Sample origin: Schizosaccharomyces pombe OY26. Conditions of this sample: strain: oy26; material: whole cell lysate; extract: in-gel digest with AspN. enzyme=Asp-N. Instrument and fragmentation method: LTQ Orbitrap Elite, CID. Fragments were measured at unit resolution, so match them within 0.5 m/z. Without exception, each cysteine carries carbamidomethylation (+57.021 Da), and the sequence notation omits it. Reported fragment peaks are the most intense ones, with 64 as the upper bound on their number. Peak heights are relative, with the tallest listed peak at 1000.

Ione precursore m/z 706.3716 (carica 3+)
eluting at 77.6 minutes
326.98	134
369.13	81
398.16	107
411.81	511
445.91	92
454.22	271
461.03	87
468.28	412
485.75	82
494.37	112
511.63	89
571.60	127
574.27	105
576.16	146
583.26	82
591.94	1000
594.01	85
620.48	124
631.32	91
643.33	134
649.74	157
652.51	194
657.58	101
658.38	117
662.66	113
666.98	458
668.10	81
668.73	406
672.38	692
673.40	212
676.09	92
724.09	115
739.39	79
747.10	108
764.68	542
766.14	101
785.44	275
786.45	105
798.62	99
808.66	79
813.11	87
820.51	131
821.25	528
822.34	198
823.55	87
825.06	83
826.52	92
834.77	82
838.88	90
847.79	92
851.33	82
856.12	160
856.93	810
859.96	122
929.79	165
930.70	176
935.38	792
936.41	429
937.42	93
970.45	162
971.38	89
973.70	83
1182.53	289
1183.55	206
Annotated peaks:
591.94 y11 2+
935.38 b8
672.38 y6
411.81 b7 2+
666.98 b12 2+
468.28 b8 2+
1182.53 y11
785.44 y7
673.40 y6 isotope
1183.55 y11 isotope
970.45 y9
574.27 b10 2+
786.45 y7 isotope
631.32 b11 2+
971.38 y9 isotope
485.75 y9 2+
369.13 b3-H2O
Putative IDs:
1. DDRHQLGIPDNALPETVVK (prob. 0.99)
Mods: none; Chemical formula: C91H149N27O31; Theoretical neutral mass: 2116.0913 Da; Explained intensity: 42%; Backbone bonds with an ion: 6 of 18; From protein: Protein pim1 (pim1, P28745); Position in protein: 363-381; Protein's organism: Schizosaccharomyces pombe; Neutral mass: 2116.093 Da; Order taken from the database: D1-G7, P9-D10, P14-K19